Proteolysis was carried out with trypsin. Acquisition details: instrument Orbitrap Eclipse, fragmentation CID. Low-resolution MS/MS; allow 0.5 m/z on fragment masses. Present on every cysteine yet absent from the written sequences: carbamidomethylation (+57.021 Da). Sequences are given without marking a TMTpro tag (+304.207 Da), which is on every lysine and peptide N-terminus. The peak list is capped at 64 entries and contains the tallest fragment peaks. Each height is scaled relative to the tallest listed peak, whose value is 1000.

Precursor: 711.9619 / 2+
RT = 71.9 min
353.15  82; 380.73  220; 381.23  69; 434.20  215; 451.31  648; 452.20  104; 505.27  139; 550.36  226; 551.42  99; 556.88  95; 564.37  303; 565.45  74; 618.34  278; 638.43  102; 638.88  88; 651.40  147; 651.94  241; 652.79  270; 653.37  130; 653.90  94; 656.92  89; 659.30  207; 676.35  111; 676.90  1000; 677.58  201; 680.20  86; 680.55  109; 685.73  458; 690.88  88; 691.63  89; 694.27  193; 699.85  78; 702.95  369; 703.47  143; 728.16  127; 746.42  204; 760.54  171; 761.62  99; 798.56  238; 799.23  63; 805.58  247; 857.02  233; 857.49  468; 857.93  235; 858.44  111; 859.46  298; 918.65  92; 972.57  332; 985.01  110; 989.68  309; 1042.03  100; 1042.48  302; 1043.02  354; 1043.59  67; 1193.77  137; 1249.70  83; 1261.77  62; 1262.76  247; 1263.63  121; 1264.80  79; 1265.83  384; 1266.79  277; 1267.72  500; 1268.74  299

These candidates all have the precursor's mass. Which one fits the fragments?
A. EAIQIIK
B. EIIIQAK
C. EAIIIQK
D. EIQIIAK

The answer is A, EAIQIIK. In terms of matched b and y ions, the counts are 12 for A, 4 for B, 8 for C and 4 for D.

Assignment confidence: 99%
Peaks accounted for: y1 451.31, y2 564.37, y3 677.58, y4 805.58, y5 918.65, y6 989.68, b1 434.20, b2 505.27, b3 618.34, b4 746.42, b5 859.46, b6 972.57, prec-H2O 2+ 702.95, y1 M+1 452.20, y2 M+1 565.45